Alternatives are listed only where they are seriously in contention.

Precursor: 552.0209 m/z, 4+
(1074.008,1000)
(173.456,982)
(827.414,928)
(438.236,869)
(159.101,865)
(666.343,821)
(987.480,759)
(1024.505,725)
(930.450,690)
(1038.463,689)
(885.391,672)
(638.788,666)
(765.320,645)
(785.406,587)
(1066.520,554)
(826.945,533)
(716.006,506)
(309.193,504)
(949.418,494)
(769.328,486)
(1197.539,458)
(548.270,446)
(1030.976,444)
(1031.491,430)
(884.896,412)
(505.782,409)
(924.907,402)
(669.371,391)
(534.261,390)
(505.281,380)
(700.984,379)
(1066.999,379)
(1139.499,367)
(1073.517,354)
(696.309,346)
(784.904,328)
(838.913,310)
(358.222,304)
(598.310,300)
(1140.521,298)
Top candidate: ESLNSC(+57.02)GFVEGKPRPMGSPR
Match confidence: fairly confident, 90%
Runners-up: -
Formula: C92H149N29O30S2 | Calculated monoisotopic mass: 2204.0467 Da | Intensity explained: 26% | Bonds covered: 7 of 19 | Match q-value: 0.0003 | From protein: Kinesin-like protein KIF26B (Kif26b, Q7TNC6) | Location: 1049-1068 | Precursor neutral mass: 2204.054 Da
Fragment annotation: 159.101 z1, 505.281 z9(2+), 598.310 z11(2+), 930.450 z17(2+), 548.270 c5, 765.320 c7, 1140.521 c10, 1197.539 c11, 1024.505 c19(2+), 1139.499 c10-1, 505.782 z9(2+) M+1

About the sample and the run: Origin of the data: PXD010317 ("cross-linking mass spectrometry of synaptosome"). Taxon: Mus musculus. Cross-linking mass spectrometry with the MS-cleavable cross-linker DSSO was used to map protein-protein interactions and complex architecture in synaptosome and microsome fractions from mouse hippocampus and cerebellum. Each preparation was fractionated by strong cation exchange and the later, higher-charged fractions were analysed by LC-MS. Experimental condition: run type: fraction series; strain: C57BL/6; material: cerebellum; extract: synaptosome fraction; treatment: DSSO cross-linking; fraction: SCX fraction 19. The proteins had been digested by trypsin. Mass spectrometer LTQ Orbitrap Elite, fragmentation ETD.